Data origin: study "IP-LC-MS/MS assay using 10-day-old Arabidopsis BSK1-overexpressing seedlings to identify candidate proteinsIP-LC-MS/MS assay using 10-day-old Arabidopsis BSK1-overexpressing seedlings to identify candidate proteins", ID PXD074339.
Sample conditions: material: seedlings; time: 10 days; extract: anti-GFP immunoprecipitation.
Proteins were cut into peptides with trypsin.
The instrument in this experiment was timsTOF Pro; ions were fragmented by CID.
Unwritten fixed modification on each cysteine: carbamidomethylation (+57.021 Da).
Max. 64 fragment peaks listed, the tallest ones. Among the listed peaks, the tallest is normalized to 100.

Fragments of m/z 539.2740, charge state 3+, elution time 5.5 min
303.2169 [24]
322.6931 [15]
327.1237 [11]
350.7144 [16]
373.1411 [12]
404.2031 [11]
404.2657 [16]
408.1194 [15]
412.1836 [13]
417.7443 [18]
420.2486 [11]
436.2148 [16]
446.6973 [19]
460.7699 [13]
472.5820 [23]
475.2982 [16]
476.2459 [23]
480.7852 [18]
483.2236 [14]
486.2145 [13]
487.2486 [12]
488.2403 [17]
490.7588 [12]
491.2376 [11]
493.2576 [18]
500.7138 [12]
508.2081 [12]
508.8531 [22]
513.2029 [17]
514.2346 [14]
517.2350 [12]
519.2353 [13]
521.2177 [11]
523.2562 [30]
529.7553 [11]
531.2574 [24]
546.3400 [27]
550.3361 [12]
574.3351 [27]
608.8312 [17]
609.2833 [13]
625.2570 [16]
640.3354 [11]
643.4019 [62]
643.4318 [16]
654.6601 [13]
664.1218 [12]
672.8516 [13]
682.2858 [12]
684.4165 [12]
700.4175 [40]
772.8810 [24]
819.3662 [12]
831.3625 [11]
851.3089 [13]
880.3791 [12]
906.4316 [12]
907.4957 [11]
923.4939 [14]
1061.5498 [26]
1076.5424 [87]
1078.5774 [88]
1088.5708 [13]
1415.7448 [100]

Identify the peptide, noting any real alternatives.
{"AEAEKADNSGPAATKR": "99%"}

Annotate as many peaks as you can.
mz,ion
303.22,y2
350.71,y7++
404.27,y3
472.58,y14+++
475.30,y4
546.34,y5
643.40,y6
672.85,y13++
700.42,y7
772.88,y15++
1415.74,y14